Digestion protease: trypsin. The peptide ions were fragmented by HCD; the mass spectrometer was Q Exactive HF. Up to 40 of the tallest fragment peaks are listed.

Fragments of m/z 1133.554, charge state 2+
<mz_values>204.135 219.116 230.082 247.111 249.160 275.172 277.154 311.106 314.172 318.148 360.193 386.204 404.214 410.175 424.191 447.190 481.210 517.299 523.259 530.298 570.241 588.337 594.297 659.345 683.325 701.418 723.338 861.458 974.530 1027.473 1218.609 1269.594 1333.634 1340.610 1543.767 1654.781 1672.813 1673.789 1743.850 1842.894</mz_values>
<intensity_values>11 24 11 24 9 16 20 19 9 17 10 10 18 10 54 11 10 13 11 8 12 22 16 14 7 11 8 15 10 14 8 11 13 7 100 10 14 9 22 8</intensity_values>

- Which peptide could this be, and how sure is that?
  LYM[Oxidation]VAEPLDEDLC[Carbamidomethyl]LAIEAGK
Chance of being right: 0.99

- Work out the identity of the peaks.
  y2+ (204.135), y3+ (275.172), y4+ (404.214), y5+ (517.299), y6+ (588.337), y7+ (701.418), y8+ (861.458), y9+ (974.530), y11+ (1218.609), y12+ (1333.634), y14+ (1543.767), y15+ (1672.813), y16+ (1743.850), b2+ (277.154), b3+ (424.191), b4+ (523.259), b5+ (594.297), b6+ (723.338), y4-H2O+ (386.204), b3-CH4SO+ (360.193), b5-CH4SO+ (530.298), b6-CH4SO+ (659.345), a2+ (249.160), internal M[Oxidation]V-CO (219.116), internal M[Oxidation]V (247.111), internal YM[Oxidation] (311.106), internal AIE (314.172), internal M[Oxidation]VA (318.148), internal YM[Oxidation]V (410.175), internal M[Oxidation]VAE (447.190), internal YM[Oxidation]VA (481.210), internal PLDED (570.241), internal PLDEDL (683.325)

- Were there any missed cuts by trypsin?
  Missed cleavages: none.